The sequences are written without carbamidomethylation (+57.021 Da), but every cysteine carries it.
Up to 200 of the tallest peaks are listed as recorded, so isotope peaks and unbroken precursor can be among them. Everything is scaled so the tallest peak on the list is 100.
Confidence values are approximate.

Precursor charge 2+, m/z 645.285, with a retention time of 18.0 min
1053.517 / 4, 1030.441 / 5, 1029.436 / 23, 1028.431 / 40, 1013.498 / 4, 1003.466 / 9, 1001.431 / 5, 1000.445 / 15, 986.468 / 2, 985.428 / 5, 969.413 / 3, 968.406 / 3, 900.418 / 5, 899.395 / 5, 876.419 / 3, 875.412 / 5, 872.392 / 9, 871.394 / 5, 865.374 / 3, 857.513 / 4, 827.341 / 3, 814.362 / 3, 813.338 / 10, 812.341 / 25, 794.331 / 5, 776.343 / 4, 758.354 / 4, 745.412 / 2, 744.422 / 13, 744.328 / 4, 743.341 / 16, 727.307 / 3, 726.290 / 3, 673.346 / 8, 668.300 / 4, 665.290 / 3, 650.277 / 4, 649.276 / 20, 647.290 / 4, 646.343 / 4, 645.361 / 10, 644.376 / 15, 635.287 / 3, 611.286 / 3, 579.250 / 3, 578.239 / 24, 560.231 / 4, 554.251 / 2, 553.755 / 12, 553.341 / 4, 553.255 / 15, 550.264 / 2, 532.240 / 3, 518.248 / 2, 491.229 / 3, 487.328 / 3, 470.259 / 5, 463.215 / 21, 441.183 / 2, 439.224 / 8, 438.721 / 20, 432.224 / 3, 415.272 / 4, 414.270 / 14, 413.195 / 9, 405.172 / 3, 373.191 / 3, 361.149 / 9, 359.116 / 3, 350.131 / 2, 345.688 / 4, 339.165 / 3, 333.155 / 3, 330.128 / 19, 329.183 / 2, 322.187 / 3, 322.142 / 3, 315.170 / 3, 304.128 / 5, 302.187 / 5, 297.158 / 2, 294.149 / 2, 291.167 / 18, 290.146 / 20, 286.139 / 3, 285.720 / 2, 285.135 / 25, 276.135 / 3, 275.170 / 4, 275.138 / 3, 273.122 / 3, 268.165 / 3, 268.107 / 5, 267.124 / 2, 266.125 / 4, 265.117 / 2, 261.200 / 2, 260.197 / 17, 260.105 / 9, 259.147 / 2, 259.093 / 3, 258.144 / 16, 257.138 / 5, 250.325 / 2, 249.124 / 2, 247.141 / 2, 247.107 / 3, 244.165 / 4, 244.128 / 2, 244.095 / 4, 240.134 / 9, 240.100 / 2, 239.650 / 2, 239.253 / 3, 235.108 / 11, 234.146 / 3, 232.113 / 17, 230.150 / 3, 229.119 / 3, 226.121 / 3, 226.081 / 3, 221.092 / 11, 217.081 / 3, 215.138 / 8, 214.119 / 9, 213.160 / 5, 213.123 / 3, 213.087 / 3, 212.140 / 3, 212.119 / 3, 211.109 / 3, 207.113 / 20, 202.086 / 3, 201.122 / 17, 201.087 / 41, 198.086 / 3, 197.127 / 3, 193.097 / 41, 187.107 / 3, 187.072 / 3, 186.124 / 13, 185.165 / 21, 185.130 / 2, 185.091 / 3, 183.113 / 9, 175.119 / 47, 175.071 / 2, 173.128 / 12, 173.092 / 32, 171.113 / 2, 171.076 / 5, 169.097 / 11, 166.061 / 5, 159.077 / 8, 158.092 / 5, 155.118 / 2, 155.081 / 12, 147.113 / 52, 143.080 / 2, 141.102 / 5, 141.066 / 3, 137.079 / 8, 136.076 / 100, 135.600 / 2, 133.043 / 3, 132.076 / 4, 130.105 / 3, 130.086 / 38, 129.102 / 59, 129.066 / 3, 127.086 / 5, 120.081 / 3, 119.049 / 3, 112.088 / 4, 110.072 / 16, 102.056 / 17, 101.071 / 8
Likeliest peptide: GYTGVYAN[+0.9840]GDGSK [very high, 99%]
PTMs: deamidation on N8 | Formula: C55H80N14O22 | Monoisotopic mass: 1288.5572 Da | Explained intensity: 33% | Backbone bonds with an ion: 9 of 12 | Protein match: Aliphatic amidase (PHATRDRAFT_54969, B7G8X8) | Position in protein: 285-297 | Organism: Phaeodactylum tricornutum | Observed mass: 1288.555 Da | Order not fixed by the main ion series: G1-Y2, G4-V5, G9-D10
Assigned peaks: 147.113 [y1], 234.146 [y2], 291.167 [y3], 463.215 [y5], 578.239 [y6], 649.276 [y7], 812.341 [y8], 221.092 [b2], 322.142 [b3], 827.341 [b8], 129.102 [y1-H2O], 130.086 [y1-NH3], 560.231 [y6-H2O], 794.331 [y8-H2O], 304.128 [b3-H2O], 361.149 [b4-H2O], 193.097 [a2], 294.149 [a3], 240.134 [int(TGV-H2O)], 244.095 [int(AN[+0.9840]G)], 258.144 [int(TGV)], 136.076 [imm(Y)], 130.105 [y1-H2O 13C], 137.079 [imm(Y) 13C], 259.147 [int(TGV) 13C], 650.277 [y7 13C], 813.338 [y8 13C]

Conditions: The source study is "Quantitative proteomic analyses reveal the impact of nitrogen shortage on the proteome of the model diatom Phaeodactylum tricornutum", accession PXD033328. Biological source: Phaeodactylum tricornutum. The study provides a reference proteome of the model diatom Phaeodactylum tricornutum under nitrogen shortage. Cells were grown for 7 days in triplicate flasks in nitrogen-rich (10N10P) or nitrate-free (00N10P) artificial seawater medium, and proteomes were compared by label-free quantitative proteomics. The sample: strain: Pt1 CCMP2561; material: cells; time: 7 days. Enzyme: trypsin. Instrument: Q Exactive HF, HCD.